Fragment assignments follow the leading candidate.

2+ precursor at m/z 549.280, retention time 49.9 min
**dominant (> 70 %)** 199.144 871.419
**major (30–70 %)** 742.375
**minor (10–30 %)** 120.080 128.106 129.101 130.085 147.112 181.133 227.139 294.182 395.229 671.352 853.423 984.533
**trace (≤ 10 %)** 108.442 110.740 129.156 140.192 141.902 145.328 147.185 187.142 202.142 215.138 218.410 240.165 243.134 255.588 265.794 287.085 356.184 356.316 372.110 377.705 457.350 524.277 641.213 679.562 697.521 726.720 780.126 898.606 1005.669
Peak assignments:
- 147.112: y1
- 294.182: y2
- 395.229: y3
- 524.277: y4
- 671.352: y5
- 742.375: y6
- 871.419: y7
- 227.139: b2
- 356.184: b3
- 129.101: y1-H2O
- 130.085: y1-NH3
- 853.423: y7-H2O
- 199.144: a2
- 215.138: int LE-CO
- 243.134: int LE
- 120.080: imm(F)
Suggested sequence: [Acetyl]-ALEAFETFK
Match confidence: very high, 99%
Calculated mass: 1096.5441 Da | Matched intensity: 68% | Bonds covered: 7 of 8 | Protein: Sorbitol dehydrogenase (SORD, Q00796) | Position in protein: 331-339 | Observed mass: 1096.545 Da | Residues whose order the peaks leave open: A1-L2

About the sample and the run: The sample was taken from Homo sapiens. Cleavage enzyme: trypsin. Method used for fragmentation: HCD.